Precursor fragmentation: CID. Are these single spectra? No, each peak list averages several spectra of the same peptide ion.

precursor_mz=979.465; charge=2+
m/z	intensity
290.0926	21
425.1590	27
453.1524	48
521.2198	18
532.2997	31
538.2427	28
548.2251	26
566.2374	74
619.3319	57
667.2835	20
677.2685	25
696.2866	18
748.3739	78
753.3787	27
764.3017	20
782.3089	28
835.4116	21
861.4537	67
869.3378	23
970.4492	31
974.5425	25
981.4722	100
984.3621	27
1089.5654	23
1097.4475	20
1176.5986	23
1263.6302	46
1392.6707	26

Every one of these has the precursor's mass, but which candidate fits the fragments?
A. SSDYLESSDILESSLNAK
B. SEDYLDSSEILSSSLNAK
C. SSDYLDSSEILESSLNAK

SSDYLESSDILESSLNAK, option A. Matched fragment ions of the b and y series: 17 for A, 2 for B and 12 for C.

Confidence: 99%
Matched peaks: b3 290.0926, a4 425.1590, b4 453.1524, internal DYLE 521.2198, y5 532.2997, a5 538.2427, b5-H2O 548.2251, b5 566.2374, y6 619.3319, b6-H2O 677.2685, y7 748.3739, y14++ 753.3787, b7-H2O 764.3017, b7 782.3089, y8 861.4537, b8 869.3378, p-H2O++ 970.4492, y9 974.5425, b9 984.3621, y10 1089.5654, b10 1097.4475, y11 1176.5986, y12 1263.6302, y13 1392.6707